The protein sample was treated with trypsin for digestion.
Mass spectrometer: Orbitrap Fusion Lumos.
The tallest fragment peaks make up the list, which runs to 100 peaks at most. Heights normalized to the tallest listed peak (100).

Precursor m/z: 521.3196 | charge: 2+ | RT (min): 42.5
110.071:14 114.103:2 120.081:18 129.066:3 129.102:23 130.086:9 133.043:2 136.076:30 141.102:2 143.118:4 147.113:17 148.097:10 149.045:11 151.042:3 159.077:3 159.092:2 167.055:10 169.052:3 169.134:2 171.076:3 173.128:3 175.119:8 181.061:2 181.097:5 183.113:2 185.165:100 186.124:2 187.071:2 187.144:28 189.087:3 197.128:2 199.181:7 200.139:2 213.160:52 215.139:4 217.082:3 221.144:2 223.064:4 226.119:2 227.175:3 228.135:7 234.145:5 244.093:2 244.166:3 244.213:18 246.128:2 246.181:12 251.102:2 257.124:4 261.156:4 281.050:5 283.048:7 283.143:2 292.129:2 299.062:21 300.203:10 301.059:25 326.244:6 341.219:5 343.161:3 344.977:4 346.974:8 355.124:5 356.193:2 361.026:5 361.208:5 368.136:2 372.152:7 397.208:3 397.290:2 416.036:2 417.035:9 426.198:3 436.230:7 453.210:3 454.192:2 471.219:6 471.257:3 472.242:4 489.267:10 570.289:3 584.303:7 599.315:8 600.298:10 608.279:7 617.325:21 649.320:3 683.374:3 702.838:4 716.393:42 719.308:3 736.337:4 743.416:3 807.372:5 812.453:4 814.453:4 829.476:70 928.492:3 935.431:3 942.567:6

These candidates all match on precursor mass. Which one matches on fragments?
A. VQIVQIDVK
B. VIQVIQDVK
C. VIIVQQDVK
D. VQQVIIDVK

C fits best. Compare the matched b and y ions: 6 for A, 8 for B, 10 for C and 6 for D.

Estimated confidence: 0.99
Peaks accounted for: 147.113 [y1], 246.181 [y2], 361.208 [y3], 489.267 [y4], 617.325 [y5], 716.393 [y6], 829.476 [y7], 942.567 [y8], 213.160 [b2], 326.244 [b3], 129.102 [y1-18], 130.086 [y1-17], 471.257 [y4-18], 472.242 [y4-17], 599.315 [y5-18], 600.298 [y5-17], 812.453 [y7-17], 185.165 [a2], 199.181 [int. II-28], 200.139 [int. VQ-28], 227.175 [int. II], 228.135 [int. VQ], 244.093 [int. QD], 257.124 [int. QQ], 341.219 [int. IVQ], 343.161 [int. QDV], 356.193 [int. VQQ], 372.152 [int. QQD], 471.219 [int. VQQD]